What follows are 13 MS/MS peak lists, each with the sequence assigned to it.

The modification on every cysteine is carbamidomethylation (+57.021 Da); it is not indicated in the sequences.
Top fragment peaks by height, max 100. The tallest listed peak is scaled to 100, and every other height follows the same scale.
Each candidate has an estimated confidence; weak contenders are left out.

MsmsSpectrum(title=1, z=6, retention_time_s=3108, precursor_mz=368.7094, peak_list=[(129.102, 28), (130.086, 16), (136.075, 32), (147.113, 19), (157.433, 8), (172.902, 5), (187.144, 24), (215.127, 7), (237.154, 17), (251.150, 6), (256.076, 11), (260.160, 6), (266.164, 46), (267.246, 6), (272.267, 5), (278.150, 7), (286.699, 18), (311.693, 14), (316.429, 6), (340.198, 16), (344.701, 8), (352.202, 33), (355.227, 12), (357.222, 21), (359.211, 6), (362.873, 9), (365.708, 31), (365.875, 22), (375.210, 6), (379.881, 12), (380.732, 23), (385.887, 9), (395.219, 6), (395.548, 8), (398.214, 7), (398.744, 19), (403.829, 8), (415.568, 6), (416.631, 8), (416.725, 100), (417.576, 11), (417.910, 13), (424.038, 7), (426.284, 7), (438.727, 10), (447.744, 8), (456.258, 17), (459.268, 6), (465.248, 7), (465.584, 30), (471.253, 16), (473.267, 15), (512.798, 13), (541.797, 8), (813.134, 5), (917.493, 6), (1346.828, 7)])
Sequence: YRQLRDLHTLDSHVRGIK - 0.99
Precursor error: +2.0 ppm
Residues whose order the peaks leave open: Y1-R5, V14-I17
Peaks accounted for:
y1-H2O+ 129.102
y1-NH3+ 130.086
Imm-Y 136.075
y1+ 147.113
y6+++ 237.154
internal LH 251.150
y7+++ 266.164
b6+++ 278.150
y5++ 286.699
y6++ 355.227
b5++ 359.211
p-H2O^6 365.708
p-NH3^6 365.875
b9+++ 395.219
y7++ 398.744
b6++ 416.725
internal VRGI 426.284
y8-NH3++ 447.744
y8++ 456.258
y12+++ 459.268
b11+++ 471.253
b7++ 473.267
y9++ 512.798
b8++ 541.797

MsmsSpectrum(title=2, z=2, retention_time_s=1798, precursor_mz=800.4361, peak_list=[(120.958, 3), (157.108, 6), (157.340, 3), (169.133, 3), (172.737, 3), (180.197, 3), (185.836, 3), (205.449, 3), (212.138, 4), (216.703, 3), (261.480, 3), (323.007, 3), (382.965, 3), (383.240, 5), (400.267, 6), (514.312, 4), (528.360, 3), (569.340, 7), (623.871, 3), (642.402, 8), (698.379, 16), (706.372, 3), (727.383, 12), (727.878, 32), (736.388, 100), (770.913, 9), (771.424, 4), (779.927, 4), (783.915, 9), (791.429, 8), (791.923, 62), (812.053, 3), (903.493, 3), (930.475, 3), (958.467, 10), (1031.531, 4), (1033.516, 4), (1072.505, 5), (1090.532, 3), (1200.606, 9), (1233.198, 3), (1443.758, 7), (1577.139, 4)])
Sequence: RVALEEMENKPRK - 0.99
Precursor error: +0.9 ppm
Residues whose order the peaks leave open: V2-E5, M7-E8, P11-R12
Peaks accounted for:
y3-NH3+ 383.240
y3+ 400.267
y4+ 528.360
b5+ 569.340
y5+ 642.402
b6+ 698.379
b12++ 727.383
p-H2O++ 791.429
p-NH3++ 791.923
a8+ 930.475
b8+ 958.467
y8+ 1031.531
b9+ 1072.505
b10+ 1200.606
y12+ 1443.758

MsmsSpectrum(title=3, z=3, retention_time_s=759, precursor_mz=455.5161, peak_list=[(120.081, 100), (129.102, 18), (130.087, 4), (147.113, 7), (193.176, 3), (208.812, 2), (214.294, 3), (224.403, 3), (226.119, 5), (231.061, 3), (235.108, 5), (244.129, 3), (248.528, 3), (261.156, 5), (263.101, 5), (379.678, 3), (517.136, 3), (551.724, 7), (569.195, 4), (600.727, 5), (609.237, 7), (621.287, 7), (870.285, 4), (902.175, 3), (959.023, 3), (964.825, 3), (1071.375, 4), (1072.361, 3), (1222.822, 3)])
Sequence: FDDDNHSGESNK - 0.99
Precursor error: -0.9 ppm
Residues whose order the peaks leave open: D3-N5, S7-S10
Peaks accounted for:
Imm-F 120.081
y1-H2O+ 129.102
y1-NH3+ 130.087
y1+ 147.113
internal DD 231.061
a2+ 235.108
y2-NH3+ 244.129
y2+ 261.156
b2+ 263.101
y7++ 379.678
y10++ 551.724
y11-NH3++ 600.727
y11++ 609.237
y6+ 621.287

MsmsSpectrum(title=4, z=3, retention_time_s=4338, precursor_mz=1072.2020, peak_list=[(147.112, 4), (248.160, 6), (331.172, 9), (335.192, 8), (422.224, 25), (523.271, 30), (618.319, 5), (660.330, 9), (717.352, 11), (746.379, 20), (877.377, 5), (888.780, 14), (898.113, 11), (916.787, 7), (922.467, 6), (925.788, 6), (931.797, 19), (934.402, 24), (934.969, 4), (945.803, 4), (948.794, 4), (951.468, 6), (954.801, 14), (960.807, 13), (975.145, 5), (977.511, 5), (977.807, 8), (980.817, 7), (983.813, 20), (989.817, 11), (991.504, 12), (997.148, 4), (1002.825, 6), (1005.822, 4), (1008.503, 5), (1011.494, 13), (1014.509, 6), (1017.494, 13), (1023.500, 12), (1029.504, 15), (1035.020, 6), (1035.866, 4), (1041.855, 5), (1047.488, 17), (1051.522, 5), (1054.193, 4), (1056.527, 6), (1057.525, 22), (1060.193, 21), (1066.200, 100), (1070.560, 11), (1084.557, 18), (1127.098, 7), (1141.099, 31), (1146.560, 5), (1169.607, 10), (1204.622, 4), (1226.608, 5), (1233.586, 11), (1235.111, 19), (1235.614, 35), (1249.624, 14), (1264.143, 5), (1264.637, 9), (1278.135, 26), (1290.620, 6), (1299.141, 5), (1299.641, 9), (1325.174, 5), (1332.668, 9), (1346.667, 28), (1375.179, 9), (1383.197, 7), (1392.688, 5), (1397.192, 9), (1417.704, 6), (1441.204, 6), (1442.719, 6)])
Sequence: SSRTSVQPTFTASQYRALSVLGCGHTSSTK - 0.99
Precursor error: +0.2 ppm
Residues whose order the peaks leave open: S1-R3, T4-V6, P8-R16
Peaks accounted for:
y1+ 147.112
y2+ 248.160
b3+ 331.172
y3+ 335.192
y4+ 422.224
y5+ 523.271
b6+ 618.319
y6+ 660.330
y7+ 717.352
b7+ 746.379
y8+ 877.377
y9+ 934.402
b17++ 934.969
b18++ 991.504
b19++ 1035.020
y10+ 1047.488
p-H2O+++ 1066.200
b20++ 1084.557
b21++ 1141.099
y11+ 1146.560
b22++ 1169.607
y23-NH3++ 1226.608
y12+ 1233.586
y23++ 1235.111
y23++ M+1 1235.614
b23++ 1249.624
b24++ 1278.135
y24-NH3++ 1290.620
y24++ 1299.141
y24++ M+1 1299.641
y13+ 1346.667
y26-H2O++ 1383.197
b26++ 1397.192
y14+ 1417.704
y27++ 1442.719

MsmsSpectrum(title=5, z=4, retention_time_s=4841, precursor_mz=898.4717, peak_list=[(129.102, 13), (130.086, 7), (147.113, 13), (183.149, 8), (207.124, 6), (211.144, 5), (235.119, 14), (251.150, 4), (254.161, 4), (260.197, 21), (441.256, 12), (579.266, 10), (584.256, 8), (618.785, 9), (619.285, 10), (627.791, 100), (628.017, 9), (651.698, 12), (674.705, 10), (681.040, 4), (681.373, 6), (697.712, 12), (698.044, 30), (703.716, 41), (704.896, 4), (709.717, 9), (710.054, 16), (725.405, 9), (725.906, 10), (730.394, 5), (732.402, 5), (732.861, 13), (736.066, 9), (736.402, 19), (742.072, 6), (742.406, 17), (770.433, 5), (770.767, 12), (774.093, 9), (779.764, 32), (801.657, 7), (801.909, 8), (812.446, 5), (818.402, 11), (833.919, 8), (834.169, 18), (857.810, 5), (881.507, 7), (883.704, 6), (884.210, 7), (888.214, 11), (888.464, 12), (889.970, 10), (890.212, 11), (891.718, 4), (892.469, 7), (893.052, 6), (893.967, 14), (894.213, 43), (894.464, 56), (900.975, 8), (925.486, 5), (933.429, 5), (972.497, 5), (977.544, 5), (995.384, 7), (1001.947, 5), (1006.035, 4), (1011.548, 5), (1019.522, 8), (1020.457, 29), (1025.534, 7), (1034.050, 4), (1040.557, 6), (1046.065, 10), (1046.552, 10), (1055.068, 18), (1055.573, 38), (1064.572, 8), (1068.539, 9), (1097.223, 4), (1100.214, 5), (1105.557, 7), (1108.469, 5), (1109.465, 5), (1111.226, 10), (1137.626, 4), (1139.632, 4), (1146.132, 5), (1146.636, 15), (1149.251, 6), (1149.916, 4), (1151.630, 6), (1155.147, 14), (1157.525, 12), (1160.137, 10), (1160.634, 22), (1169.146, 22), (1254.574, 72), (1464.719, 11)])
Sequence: RPRRSLDSPRLDGYVLASSPIPHSDWNEELK - 0.90
Precursor error: +5.2 ppm
Residues whose order the peaks leave open: R1-P2, R3-D7, S8-D12, G13-L16, W26-E29
Peaks accounted for:
y1-H2O+ 129.102
y1-NH3+ 130.086
y1+ 147.113
internal PI-CO 183.149
internal PH-CO 207.124
internal PI 211.144
internal PH 235.119
b2+ 254.161
y2+ 260.197
b7++ 441.256
y9++ 579.266
y10-H2O++ 618.785
y10-NH3++ 619.285
y10++ 627.791
b16+++ 628.017
b17+++ 651.698
b19+++ 709.717
b19+++ M+1 710.054
b12++ 725.405
b12++ M+1 725.906
y12++ 732.861
b20+++ 742.072
b21+++ 779.764
y6+ 818.402
b23+++ 857.810
b7+ 881.507
p-H2O++++ 893.967
p-NH3++++ 894.213
p-NH3++++ M+1 894.464
y7+ 933.429
b18-H2O++ 1011.548
y8+ 1020.457
b19-H2O++ 1055.068
b19-NH3++ 1055.573
b29+++ 1111.226
y9+ 1157.525
b21-H2O++ 1160.137
b21-NH3++ 1160.634
b21++ 1169.146
y10+ 1254.574
y12+ 1464.719

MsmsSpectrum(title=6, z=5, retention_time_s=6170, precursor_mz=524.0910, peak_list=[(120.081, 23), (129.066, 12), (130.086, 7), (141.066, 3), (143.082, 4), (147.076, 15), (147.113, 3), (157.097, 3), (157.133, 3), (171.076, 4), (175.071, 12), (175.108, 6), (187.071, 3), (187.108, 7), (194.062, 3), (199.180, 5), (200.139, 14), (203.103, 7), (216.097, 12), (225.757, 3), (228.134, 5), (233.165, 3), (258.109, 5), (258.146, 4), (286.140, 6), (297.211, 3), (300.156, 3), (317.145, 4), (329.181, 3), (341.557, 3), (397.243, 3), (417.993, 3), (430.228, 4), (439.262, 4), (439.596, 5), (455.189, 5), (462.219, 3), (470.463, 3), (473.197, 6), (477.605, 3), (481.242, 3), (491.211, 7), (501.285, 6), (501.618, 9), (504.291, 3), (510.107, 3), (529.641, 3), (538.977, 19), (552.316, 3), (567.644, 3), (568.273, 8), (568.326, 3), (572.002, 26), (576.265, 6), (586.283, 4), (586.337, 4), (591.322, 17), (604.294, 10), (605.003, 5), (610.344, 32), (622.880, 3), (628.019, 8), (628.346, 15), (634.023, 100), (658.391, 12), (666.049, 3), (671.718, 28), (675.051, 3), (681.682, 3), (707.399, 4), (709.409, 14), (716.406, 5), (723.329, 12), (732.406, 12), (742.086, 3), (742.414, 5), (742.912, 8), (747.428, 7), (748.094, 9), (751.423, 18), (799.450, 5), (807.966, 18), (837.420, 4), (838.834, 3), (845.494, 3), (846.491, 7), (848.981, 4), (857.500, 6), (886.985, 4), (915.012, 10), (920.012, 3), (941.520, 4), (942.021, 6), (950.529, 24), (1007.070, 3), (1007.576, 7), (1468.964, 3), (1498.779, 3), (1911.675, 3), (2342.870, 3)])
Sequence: SSTTNLIADVLADTINRRRVAMAK - 0.99
Precursor error: +0.3 ppm
Residues whose order the peaks leave open: T14-A23
Peaks accounted for:
y1-NH3+ 130.086
a2+ 147.076
y1+ 147.113
b2+ 175.071
internal TT-CO 175.108
internal AD 187.071
y2-H2O+ 200.139
internal TT 203.103
internal TN 216.097
internal NL 228.134
b3-H2O+ 258.109
internal ADV 286.140
internal IAD 300.156
internal TTN 317.145
internal TNL 329.181
internal TTNL 430.228
y11+++ 439.262
y11+++ M+1 439.596
b5-H2O+ 473.197
y12+++ 477.605
b5+ 491.211
y13+++ 501.285
y13+++ M+1 501.618
y14+++ 538.977
y15+++ 572.002
b6-H2O+ 586.283
b6+ 604.294
y16+++ 610.344
y17+++ 634.023
y11++ 658.391
y18+++ 671.718
y19+++ 709.409
y13-H2O++ 742.414
y13-NH3++ 742.912
y20+++ 747.428
y13++ 751.423
y14-NH3++ 799.450
y14++ 807.966
y15-NH3++ 848.981
y15++ 857.500
y16++ 915.012
y17-H2O++ 941.520
y17-NH3++ 942.021
y17++ 950.529
y18++ 1007.070
y18++ M+1 1007.576

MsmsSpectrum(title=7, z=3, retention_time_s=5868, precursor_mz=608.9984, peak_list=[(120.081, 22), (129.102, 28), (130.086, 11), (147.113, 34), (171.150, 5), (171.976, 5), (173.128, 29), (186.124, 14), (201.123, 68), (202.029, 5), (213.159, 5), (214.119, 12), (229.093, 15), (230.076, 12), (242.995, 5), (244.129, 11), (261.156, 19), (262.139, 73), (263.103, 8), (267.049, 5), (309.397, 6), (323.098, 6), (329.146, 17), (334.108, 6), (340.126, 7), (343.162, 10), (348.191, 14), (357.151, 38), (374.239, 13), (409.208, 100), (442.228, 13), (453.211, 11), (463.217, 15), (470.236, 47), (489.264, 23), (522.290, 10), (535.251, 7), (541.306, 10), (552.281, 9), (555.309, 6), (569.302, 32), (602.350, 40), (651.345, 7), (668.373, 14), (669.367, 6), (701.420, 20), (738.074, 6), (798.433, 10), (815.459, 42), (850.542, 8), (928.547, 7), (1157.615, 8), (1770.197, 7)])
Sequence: NNQLVVNDLNVLDLNK - 0.99
Precursor error: -0.4 ppm
Residues whose order the peaks leave open: none
Peaks accounted for:
y1-H2O+ 129.102
y1-NH3+ 130.086
y1+ 147.113
internal VN-CO 186.124
internal LV 213.159
internal VN 214.119
b2+ 229.093
internal ND 230.076
y2-NH3+ 244.129
y2+ 261.156
internal VND 329.146
b3-NH3+ 340.126
internal NDL 343.162
b3+ 357.151
y3+ 374.239
internal VNDL 442.228
b4-NH3+ 453.211
b4+ 470.236
y4+ 489.264
y9++ 522.290
a5+ 541.306
b5-NH3+ 552.281
b5+ 569.302
y5+ 602.350
b6-NH3+ 651.345
b6+ 668.373
y6+ 701.420
y7-NH3+ 798.433
y7+ 815.459
y8+ 928.547
y10+ 1157.615

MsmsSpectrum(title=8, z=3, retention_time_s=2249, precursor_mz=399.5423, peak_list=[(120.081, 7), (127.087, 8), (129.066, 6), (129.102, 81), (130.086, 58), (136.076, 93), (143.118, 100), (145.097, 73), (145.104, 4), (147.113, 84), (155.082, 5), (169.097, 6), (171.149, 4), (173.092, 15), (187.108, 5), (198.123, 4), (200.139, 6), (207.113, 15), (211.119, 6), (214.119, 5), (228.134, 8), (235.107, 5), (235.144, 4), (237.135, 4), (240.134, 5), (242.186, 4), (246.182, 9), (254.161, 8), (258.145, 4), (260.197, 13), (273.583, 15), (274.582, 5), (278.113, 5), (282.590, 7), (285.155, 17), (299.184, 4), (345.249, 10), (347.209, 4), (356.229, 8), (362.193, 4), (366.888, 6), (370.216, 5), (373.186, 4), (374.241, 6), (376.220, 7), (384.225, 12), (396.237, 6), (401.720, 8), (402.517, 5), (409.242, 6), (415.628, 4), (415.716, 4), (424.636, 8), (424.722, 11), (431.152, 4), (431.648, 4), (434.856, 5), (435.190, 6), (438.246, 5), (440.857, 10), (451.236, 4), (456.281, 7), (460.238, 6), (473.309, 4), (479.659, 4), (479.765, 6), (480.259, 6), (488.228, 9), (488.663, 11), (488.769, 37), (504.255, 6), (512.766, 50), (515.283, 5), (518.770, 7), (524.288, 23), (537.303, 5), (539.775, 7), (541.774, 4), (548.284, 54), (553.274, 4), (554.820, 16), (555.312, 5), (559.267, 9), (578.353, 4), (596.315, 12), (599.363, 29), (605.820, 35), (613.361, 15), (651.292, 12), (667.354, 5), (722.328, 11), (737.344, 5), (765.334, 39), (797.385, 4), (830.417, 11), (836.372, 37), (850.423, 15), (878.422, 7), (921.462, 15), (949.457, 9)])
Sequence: TAARMEYNLK - 0.99
Precursor error: +2.6 ppm
Residues whose order the peaks leave open: A3-R4, M5-E6
Peaks accounted for:
y1-H2O+ 129.102
y1-NH3+ 130.086
Imm-Y 136.076
a2+ 145.097
y1+ 147.113
b2-H2O+ 155.082
b2+ 173.092
y2-H2O+ 242.186
y2+ 260.197
internal AAR 299.184
y3-H2O+ 356.229
y3+ 374.241
internal ARME 488.228
y8-NH3++ 504.255
y8++ 512.766
y4+ 537.303
y9-NH3++ 539.775
y9++ 548.284
y6+ 797.385

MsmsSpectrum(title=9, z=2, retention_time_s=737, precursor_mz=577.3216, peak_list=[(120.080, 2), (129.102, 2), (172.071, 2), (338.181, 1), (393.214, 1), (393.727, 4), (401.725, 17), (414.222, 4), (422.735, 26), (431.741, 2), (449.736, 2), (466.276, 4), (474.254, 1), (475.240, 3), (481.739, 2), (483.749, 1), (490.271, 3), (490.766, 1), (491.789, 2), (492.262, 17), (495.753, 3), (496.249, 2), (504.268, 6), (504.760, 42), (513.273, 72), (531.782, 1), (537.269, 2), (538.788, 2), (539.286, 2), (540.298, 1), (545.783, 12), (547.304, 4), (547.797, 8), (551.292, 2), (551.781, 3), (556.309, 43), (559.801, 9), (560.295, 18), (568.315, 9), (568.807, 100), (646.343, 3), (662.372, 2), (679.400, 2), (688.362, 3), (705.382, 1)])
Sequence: GNFRGRRYK - 0.95
Precursor error: +1.9 ppm
Residues whose order the peaks leave open: G1-N2, F3-R4, G5-R6
Peaks accounted for:
Imm-F 120.080
y1-H2O+ 129.102
b2+ 172.071
b7-NH3++ 414.222
b7++ 422.735
y3+ 466.276
b4+ 475.240
y7++ 491.789
b8-NH3++ 495.753
b8++ 504.268
y8-NH3++ 540.298
p-H2O++ 568.315
p-NH3++ 568.807
y5-NH3+ 662.372
y5+ 679.400
b6+ 688.362

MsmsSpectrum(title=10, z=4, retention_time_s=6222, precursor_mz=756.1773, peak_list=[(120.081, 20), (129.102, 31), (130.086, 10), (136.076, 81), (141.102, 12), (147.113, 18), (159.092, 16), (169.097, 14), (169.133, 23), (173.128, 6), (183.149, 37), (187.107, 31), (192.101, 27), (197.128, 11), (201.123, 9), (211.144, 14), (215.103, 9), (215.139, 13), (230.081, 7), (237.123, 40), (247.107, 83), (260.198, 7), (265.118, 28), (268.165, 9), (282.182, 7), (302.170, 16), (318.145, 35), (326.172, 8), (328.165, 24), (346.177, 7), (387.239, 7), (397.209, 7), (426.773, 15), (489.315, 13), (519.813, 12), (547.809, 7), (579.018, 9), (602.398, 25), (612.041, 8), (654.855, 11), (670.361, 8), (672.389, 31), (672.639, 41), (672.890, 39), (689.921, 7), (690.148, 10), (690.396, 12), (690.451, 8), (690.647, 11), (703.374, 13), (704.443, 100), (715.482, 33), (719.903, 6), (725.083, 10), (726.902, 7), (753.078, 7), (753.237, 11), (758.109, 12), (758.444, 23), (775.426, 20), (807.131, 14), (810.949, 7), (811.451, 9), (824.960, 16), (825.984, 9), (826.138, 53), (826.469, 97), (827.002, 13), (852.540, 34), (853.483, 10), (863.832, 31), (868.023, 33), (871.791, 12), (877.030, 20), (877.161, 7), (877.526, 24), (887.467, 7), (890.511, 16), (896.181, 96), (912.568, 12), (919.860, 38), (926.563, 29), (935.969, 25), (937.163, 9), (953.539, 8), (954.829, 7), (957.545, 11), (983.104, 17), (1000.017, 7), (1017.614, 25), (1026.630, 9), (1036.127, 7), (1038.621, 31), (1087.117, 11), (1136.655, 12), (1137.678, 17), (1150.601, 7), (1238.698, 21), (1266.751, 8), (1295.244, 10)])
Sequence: YTAPLGFVVTRTHAELQVWHILSVRK - 0.99
Precursor error: +2.9 ppm
Residues whose order the peaks leave open: V9-E15, L16-Q17, S23-R25
Peaks accounted for:
Imm-F 120.081
y1-H2O+ 129.102
y1-NH3+ 130.086
Imm-Y 136.076
internal AP-CO 141.102
y1+ 147.113
Imm-W 159.092
internal AP 169.097
internal VT-CO 173.128
internal PL-CO 183.149
internal SV 187.107
internal VT 201.123
internal PL 211.144
a2+ 237.123
b2-H2O+ 247.107
b2+ 265.118
internal PLG 268.165
internal APL 282.182
b3-H2O+ 318.145
y7++ 426.773
y4+ 489.315
y8++ 519.813
y5+ 602.398
y23++++ 672.389
y23++++ M+1 672.639
y23++++ M+2 672.890
y11++ 689.921
y24++++ 690.148
y24++++ M+1 690.396
y24++++ M+2 690.647
y6+ 715.482
y18+++ 725.083
y19+++ 758.109
y19+++ M+1 758.444
y20+++ 807.131
y21+++ 826.138
y21+++ M+1 826.469
y7+ 852.540
y22+++ 863.832
y23+++ 896.181
y24+++ 919.860
y25+++ 953.539
y8+ 1038.621
y18++ 1087.117
y19++ 1136.655
y9+ 1137.678
y21++ 1238.698
y22++ 1295.244

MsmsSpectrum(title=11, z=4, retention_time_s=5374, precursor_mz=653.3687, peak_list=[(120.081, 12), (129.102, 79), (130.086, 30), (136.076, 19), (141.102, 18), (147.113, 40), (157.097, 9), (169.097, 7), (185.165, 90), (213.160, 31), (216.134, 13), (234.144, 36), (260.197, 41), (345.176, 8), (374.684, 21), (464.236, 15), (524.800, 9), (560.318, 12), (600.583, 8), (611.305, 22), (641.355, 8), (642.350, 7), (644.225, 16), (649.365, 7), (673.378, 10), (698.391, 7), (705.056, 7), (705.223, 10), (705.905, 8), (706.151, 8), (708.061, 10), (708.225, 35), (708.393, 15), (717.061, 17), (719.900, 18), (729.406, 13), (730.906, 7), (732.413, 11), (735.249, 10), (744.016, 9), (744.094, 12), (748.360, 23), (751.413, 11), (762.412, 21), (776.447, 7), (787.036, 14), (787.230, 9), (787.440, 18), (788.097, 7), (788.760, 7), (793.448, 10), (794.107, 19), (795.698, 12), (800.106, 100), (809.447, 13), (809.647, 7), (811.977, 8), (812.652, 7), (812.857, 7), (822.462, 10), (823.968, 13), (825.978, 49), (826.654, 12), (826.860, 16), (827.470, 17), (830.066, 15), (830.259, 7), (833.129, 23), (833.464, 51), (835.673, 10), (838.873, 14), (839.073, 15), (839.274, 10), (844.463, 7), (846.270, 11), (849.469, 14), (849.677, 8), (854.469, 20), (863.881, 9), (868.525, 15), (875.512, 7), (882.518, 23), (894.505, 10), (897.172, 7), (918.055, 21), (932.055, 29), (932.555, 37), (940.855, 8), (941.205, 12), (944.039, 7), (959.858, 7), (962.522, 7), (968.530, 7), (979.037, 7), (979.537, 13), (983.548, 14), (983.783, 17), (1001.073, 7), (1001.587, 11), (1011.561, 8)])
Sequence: LVITARSIAIMRPNNLVHFTESK - 0.99
Precursor error: -0.7 ppm
Residues whose order the peaks leave open: T4-A5, R6-N15, T20-E21
Peaks accounted for:
Imm-F 120.081
y1-H2O+ 129.102
y1-NH3+ 130.086
y1+ 147.113
a2+ 185.165
b2+ 213.160
y2-H2O+ 216.134
y2+ 234.144
y3-H2O+ 345.176
y6++ 374.684
y4+ 464.236
y5+ 611.305
y18+++ 705.056
y6+ 748.360
y20+++ 762.412
y21+++ 800.106
b15++ 825.978
y22+++ 833.129
y22+++ M+1 833.464
b16++ 882.518
b17++ 932.055
b17++ M+1 932.555

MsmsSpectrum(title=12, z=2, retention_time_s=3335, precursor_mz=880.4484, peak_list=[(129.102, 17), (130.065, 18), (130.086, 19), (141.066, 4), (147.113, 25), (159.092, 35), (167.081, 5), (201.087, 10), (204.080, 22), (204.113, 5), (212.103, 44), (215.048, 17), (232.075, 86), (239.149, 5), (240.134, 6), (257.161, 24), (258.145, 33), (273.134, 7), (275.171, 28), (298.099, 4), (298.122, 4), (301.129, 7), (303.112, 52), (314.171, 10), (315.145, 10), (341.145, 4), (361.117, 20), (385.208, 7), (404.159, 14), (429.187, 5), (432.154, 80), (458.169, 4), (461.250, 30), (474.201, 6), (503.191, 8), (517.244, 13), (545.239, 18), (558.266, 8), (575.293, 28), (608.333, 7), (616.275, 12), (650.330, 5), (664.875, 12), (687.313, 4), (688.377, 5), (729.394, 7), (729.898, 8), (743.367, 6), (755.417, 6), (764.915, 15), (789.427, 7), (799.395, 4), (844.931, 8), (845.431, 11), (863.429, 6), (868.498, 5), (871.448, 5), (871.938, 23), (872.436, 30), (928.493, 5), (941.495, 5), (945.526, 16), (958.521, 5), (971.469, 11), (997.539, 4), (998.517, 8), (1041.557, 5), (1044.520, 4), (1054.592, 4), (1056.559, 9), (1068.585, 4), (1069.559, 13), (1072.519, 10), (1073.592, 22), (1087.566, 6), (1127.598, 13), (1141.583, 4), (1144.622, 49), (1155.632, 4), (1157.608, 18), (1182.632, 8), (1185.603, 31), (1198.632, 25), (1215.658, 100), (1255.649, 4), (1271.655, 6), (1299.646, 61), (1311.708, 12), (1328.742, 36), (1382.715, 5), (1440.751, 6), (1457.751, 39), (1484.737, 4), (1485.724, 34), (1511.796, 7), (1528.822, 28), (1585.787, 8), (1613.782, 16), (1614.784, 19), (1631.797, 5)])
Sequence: ACAEIAAQRTINWQK - 0.99
Precursor error: -0.7 ppm
Residues whose order the peaks leave open: none
Peaks accounted for:
y1-H2O+ 129.102
y1-NH3+ 130.086
y1+ 147.113
Imm-W 159.092
internal AE 201.087
a2+ 204.080
b2+ 232.075
y2-H2O+ 257.161
y2-NH3+ 258.145
internal NW-CO 273.134
y2+ 275.171
internal NW 301.129
b3+ 303.112
internal AEI 314.171
internal WQ 315.145
internal CAE 361.117
internal AEIA 385.208
a4+ 404.159
internal NWQ 429.187
b4+ 432.154
y3+ 461.250
internal CAEI 474.201
a5+ 517.244
b5+ 545.239
y4-NH3+ 558.266
y4+ 575.293
y10++ 608.333
b6+ 616.275
b12++ 650.330
y11++ 664.875
b7+ 687.313
y5+ 688.377
y12++ 729.394
y12++ M+1 729.898
b13++ 743.367
y13++ 764.915
y6+ 789.427
y14++ 844.931
y14++ M+1 845.431
p-H2O++ 871.448
p-NH3++ 871.938
p-NH3++ M+1 872.436
y7-NH3+ 928.493
y7+ 945.526
b9+ 971.469
a10+ 1044.520
y8-NH3+ 1056.559
b10+ 1072.519
y8+ 1073.592
y9-NH3+ 1127.598
y9+ 1144.622
a11+ 1157.608
b11+ 1185.603
y10-NH3+ 1198.632
y10+ 1215.658
a12+ 1271.655
b12+ 1299.646
y11-NH3+ 1311.708
y11+ 1328.742
y12-NH3+ 1440.751
b13+ 1485.724
y13-NH3+ 1511.796
y13+ 1528.822
a14+ 1585.787
b14+ 1613.782
b14+ M+1 1614.784

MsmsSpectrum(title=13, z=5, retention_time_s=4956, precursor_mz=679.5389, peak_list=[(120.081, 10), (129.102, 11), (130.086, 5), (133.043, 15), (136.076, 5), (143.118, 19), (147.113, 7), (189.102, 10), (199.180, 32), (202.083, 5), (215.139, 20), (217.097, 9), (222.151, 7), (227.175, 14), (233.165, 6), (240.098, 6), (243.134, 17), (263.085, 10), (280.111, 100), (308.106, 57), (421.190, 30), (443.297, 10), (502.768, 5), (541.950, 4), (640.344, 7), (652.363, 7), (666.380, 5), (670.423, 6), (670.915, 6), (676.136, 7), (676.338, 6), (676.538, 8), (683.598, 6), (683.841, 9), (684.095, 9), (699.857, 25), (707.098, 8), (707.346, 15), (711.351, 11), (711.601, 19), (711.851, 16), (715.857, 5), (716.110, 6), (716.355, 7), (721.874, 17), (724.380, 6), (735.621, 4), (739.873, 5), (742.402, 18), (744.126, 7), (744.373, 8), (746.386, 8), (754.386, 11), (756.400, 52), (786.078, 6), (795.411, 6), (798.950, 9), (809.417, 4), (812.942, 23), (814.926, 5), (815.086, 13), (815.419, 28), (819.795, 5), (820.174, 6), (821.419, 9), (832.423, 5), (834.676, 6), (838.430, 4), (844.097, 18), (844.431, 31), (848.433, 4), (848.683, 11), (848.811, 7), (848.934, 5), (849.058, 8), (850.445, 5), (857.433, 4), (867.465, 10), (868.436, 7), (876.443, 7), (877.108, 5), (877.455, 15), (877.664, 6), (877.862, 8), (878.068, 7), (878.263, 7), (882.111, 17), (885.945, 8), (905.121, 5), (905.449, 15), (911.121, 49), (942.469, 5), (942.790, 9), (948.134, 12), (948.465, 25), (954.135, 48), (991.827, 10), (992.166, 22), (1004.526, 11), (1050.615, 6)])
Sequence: CFLLESNSSSVRWQAHCLTLHIYRNSSK - 0.99
Precursor error: +2.2 ppm
Residues whose order the peaks leave open: C1-F2, S10-Q14, L18-L20, Y23-S27
Peaks accounted for:
Imm-F 120.081
y1-H2O+ 129.102
y1-NH3+ 130.086
a1+ 133.043
Imm-Y 136.076
y1+ 147.113
a2+ 280.111
b2+ 308.106
b3+ 421.190
y8++ 502.768
y11++ 666.380
p-NH3^5 676.136
p-NH3^5 M+1 676.338
p-NH3^5 M+2 676.538
y12++ 746.386
y6+ 754.386
y19+++ 786.078
y13++ 814.926
y20+++ 815.086
y20+++ M+1 815.419
y21+++ 844.097
y21+++ M+1 844.431
y14++ 850.445
y7+ 867.465
y22+++ 882.111
y23+++ 911.121
y24+++ 954.135
y25+++ 991.827
y25+++ M+1 992.166
y8+ 1004.526

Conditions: Protein cleavage by trypsin. Acquisition details: instrument Orbitrap Exploris 480, fragmentation HCD.